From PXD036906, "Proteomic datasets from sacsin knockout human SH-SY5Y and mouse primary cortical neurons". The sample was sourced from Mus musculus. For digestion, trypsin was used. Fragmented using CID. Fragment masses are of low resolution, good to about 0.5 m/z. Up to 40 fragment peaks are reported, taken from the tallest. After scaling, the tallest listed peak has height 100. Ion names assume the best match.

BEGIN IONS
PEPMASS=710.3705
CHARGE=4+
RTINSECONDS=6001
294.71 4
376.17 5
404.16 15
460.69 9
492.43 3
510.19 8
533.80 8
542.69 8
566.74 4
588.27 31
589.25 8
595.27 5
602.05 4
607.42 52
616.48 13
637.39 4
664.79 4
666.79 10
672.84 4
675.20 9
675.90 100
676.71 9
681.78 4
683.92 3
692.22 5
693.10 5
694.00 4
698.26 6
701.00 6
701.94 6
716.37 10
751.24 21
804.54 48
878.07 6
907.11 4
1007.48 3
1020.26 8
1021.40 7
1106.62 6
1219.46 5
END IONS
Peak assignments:
y1 +K[TMT6plex] 376.17
y3 +PD 588.27
y10++ 698.26
y12++ +PD 804.54
y13++ +F 878.07
b9++ 542.69
b10++ +F 616.48
b11++ +P 664.79
y3 isotope 589.25
Matches:
  [TMT6plex]-GQDGSPVITFPDYPAFSEIPDK[TMT6plex] | 90%
Mods: a TMT 6/10/11-plex tag on the N-terminus and a TMT 6/10/11-plex tag on K22
Elemental formula: C125[13C]8H198N26[15N]2O40
Explained intensity: 27%
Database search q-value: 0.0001
From protein: Guanine nucleotide exchange factor DBS (Mcf2l, Q64096)
Position in protein: 88-109
Taxon: Mus musculus
Observed mass: 2837.453 Da